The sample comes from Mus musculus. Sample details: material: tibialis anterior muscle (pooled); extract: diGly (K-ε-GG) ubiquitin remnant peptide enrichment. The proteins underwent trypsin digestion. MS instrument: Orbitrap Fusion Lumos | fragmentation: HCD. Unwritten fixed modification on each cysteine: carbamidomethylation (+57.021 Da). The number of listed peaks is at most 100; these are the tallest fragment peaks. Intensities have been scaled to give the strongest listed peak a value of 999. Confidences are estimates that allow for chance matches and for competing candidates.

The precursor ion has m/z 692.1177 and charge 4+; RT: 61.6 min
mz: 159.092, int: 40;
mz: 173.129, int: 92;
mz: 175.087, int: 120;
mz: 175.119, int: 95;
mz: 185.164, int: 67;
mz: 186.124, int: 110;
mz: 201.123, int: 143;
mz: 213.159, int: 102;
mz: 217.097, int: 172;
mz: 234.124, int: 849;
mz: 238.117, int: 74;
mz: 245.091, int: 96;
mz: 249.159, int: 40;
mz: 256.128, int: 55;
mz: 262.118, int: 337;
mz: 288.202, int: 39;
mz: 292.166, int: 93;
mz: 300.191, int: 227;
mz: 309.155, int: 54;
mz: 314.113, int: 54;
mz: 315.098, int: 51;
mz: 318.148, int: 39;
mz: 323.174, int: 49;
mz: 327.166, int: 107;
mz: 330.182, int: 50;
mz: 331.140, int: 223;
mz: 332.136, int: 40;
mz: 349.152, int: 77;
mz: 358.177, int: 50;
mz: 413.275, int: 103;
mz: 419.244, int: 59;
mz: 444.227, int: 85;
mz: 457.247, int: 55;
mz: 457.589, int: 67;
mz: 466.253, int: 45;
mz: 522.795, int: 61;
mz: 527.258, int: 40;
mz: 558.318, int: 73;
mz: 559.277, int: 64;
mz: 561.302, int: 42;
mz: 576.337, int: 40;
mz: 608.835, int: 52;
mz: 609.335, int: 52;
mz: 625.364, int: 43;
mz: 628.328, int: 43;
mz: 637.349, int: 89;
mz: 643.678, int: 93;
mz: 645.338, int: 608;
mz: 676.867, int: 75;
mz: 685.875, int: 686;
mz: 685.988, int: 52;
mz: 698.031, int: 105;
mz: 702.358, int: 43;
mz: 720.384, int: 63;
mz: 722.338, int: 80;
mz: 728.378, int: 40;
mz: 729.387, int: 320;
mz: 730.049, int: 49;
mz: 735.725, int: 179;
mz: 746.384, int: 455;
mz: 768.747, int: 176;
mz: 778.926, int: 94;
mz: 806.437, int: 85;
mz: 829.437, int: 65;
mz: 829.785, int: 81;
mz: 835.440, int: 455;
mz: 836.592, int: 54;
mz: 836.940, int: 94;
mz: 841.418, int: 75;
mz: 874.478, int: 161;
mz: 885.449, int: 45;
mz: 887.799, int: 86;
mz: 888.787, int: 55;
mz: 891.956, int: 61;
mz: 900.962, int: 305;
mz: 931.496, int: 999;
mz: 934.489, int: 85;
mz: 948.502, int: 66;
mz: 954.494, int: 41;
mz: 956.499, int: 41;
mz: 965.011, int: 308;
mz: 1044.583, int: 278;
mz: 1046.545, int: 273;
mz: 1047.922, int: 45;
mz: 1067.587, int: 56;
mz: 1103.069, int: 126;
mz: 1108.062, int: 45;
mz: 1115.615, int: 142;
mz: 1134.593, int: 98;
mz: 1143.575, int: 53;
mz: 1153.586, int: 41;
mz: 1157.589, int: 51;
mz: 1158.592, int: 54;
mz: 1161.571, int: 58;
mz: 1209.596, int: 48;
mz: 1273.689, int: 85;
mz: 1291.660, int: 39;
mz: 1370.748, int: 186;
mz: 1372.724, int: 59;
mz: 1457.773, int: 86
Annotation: {"y8": 931.496, "a2": 234.124, "y13^2": 685.875, "y5": 645.338, "y23^3": 835.440, "y6": 746.384, "b2": 262.118, "y14^2": 729.387, "y18^2": 965.011, "y17^2": 900.962, "y9": 1044.583, "y19^2": 1046.545, "int SLV": 300.191, "b3-H2O": 331.140, "y13": 1370.748, "y20^3": 735.725, "y21^3": 768.747, "y7": 874.478, "int SL": 201.123, "y10": 1115.615, "y20^2": 1103.069, "int GK": 186.124, "int PGTA": 327.166, "y19^3": 698.031, "int SLVL": 413.275, "int LV": 213.159, "b2-NH3": 245.091, "y1": 175.119, "y15^2": 778.926, "y18^3": 643.678, "y7^3": 292.166, "int SL-CO": 173.129, "y12^2": 637.349, "y14": 1457.773, "y12": 1273.689, "b4-H2O": 444.227, "y22^3": 806.437, "b3": 349.152, "y13-H2O^2": 676.867, "int PGT-H2O": 238.117, "y10^2": 558.318, "y13^3": 457.589, "int LV-CO": 185.164, "b8-NH3": 948.502, "y14-H2O^2": 720.384, "y9^2": 522.795, "y17-H2O^2": 891.956, "y3": 419.244, "int PGT": 256.128, "y8-H2O^2": 457.247, "y11^2": 608.835, "y11^2 isotope": 609.335, "y5^2": 323.174, "b10": 1209.596, "y8^2": 466.253, "b5": 561.302, "y18-NH3^2": 956.499, "y6-H2O": 728.378, "b11-NH3": 1291.660, "y2": 288.202}
Possible identities: {"NFSLVLYKEDVSPGTAIGKTPEMLR": 0.99}
Mods: none
Calculated mass: 2764.4470 Da
Intensity explained: 81%
Cleavages seen: 21 of 24
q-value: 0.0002
Protein's organism: Mus musculus
Measured neutral mass: 2764.442 Da
Stretches of unproven order: N1-F2, E9-D10, P21-E22